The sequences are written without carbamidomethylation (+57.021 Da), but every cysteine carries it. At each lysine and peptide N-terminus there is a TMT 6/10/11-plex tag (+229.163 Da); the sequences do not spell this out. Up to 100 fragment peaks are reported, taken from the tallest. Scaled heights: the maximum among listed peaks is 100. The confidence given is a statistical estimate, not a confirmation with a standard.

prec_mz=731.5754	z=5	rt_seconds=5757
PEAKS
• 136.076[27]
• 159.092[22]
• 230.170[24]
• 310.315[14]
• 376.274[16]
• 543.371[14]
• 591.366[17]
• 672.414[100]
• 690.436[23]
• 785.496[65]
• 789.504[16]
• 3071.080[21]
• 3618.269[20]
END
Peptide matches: {"LVTEIVQNGDDFTWTQYYPNNHVVTNK": "fairly confident, 90%"}
Molecular formula: C160[13C]8H251N39[15N]2O50
Theoretical neutral mass: 3652.8568 Da
Error: -4.4 ppm
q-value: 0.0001
Neutral mass: 3652.841 Da
Identified fragments:
136.076: immonium Y
159.092: immonium W
230.170: cleaved tag
376.274: y1
543.371: b3
591.366: y3
672.414: b4
690.436: y4
785.496: b5
789.504: y5

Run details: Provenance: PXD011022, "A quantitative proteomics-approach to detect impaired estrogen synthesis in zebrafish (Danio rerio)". The sample material stems from Danio rerio. Experimental condition: material: testis; time: 21 days exposure. Digestion: trypsin. The mass spectrometer was Q Exactive.